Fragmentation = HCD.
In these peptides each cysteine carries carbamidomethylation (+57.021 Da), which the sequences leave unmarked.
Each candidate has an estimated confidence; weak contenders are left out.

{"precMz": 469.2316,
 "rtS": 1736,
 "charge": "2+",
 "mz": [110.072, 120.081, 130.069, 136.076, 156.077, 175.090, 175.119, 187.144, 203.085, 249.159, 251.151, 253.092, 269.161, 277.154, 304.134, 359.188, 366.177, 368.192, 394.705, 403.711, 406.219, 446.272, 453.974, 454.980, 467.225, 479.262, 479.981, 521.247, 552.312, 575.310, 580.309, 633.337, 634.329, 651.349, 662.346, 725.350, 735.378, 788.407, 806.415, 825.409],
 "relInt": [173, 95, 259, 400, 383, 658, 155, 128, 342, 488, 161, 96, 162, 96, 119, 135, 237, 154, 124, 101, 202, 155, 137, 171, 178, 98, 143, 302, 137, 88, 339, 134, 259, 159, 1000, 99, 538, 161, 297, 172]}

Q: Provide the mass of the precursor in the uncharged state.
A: The value is 936.449 Da, the product of (m/z − 1.00728) and 2.

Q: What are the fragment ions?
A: 110.072 = imm. H, 156.077 = y1, 175.090 = a2, 203.085 = b2, 251.151 = y2-H2O, 253.092 = int(DH), 269.161 = y2, 304.134 = b3, 359.188 = y6-H2O^2, 366.177 = int(LDH), 368.192 = y6^2, 394.705 = y7-H2O^2, 403.711 = y7^2, 406.219 = y3, 467.225 = int(TLDH), 479.262 = int(LDHL), 521.247 = y4, 634.329 = y5, 735.378 = y6, 788.407 = y7-H2O, 806.415 = y7

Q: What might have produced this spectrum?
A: MATLDHLH
Posterior probability: 99%

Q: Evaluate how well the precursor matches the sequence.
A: The calculated m/z comes out at 469.2316, for an error of -0.1 ppm.